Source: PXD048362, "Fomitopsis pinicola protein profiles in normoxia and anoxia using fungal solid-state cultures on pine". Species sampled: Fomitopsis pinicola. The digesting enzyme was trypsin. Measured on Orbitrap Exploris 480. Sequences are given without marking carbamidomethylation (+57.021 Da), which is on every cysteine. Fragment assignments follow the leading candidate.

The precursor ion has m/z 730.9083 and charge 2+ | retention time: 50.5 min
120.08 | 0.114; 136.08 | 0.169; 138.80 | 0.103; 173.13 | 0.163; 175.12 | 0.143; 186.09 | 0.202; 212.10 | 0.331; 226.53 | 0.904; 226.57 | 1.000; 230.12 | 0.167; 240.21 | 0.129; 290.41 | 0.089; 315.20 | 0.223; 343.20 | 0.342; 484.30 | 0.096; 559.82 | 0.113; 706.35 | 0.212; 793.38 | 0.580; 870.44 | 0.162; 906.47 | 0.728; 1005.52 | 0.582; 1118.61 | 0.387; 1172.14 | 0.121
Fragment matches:
175.12,y1
706.35,y7
793.38,y8
906.47,y9
1005.52,y10
1118.61,y11
559.82,y11^2
230.12,b3
343.20,b4
212.10,b3-18
315.20,a4
Call: ASAIIVLSTSGNTAR (99%)
Modified residues: none
Calculated mass: 1459.7995 Da
Mass error: +1.8 ppm
Bonds covered: 7 of 14
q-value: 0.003
Peptide ends: one end was not made by the enzyme